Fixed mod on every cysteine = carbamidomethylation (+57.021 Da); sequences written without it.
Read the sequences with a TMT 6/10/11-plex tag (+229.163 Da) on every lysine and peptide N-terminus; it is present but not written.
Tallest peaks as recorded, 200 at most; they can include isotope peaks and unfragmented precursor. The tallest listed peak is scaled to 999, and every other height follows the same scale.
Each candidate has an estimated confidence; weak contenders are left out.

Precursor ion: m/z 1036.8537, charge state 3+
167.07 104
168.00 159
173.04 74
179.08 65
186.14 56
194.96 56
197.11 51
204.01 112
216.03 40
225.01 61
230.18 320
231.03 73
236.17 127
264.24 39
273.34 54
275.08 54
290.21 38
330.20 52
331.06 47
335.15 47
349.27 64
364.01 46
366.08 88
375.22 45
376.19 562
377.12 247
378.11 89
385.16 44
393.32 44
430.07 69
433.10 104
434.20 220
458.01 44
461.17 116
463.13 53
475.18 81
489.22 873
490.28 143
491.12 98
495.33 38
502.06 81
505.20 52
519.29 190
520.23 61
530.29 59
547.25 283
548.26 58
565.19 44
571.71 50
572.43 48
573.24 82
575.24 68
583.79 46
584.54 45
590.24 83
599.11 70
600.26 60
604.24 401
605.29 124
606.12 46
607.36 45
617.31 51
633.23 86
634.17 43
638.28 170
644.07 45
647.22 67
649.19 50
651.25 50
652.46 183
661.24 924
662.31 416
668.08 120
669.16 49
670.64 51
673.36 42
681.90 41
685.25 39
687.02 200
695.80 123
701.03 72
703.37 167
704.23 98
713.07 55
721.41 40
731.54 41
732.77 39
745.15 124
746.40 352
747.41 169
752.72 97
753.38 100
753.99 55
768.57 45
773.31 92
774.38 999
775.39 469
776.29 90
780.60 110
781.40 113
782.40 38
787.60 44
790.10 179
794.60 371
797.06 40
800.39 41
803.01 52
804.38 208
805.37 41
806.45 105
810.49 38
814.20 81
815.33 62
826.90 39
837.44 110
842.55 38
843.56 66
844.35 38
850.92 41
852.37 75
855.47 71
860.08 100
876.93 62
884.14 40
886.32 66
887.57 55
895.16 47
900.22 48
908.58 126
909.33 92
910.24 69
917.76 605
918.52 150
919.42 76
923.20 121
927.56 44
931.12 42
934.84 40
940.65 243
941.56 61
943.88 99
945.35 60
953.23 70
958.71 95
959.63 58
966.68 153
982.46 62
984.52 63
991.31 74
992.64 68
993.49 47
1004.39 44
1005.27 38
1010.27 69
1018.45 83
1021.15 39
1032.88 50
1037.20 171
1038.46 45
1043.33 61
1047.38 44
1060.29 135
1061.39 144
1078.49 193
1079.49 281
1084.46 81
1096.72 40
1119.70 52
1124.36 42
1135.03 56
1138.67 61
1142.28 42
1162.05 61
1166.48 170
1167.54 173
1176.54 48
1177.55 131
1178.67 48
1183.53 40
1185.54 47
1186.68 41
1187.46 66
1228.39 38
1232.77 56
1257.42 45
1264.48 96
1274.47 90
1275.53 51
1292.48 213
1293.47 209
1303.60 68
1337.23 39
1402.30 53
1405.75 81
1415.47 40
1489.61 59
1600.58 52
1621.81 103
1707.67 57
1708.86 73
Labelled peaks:
376.19 → y1
489.22 → y2
604.24 → y3
703.37 → y4
804.38 → y5
1078.49 → y7
1177.55 → y8
1292.48 → y9
1405.75 → y10
923.20 → y14(2+)
434.20 → b2
547.25 → b3
661.24 → b4
774.38 → b5
1264.48 → b9
909.33 → b14(2+)
1166.48 → b9-H3PO4
1303.60 → b10-H3PO4
652.46 → b10-H3PO4(2+)
695.80 → b11-H3PO4(2+)
752.72 → b12-H3PO4(2+)
860.08 → b14-H3PO4(2+)
917.76 → b15-H3PO4(2+)
519.29 → a3
966.68 → b15(2+) or b16-H3PO4(2+)
490.28 → y2+i
548.26 → b3+i
605.29 → y3+i
662.31 → b4+i
704.23 → y4+i
775.39 → b5+i
805.37 → y5+i
1178.67 → y8+i
1293.47 → y9+i
Proposed peptides:
1. FGINIPS(+79.97)PEHSNTIDVCNTVDIK - 99%
Calculated monoisotopic mass: 3107.5404 Da
Protein: E3 ubiquitin-protein ligase MSL2 (MSL2, Q9HCI7)
Measured neutral mass: 3107.539 Da
Residues the ladder does not order: F1-G2, P6-E9, H10-T13, C17-N18

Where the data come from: The biological source of the sample is Homo sapiens. Recorded for this sample: material: liver biopsy; clinical group: chronic hepatitis C virus infection; treatment: before and after direct-acting antiviral therapy mixed in TMT plex. These spectra were measured on Orbitrap Fusion. Fragments were measured at unit resolution, so match them within 0.5 m/z.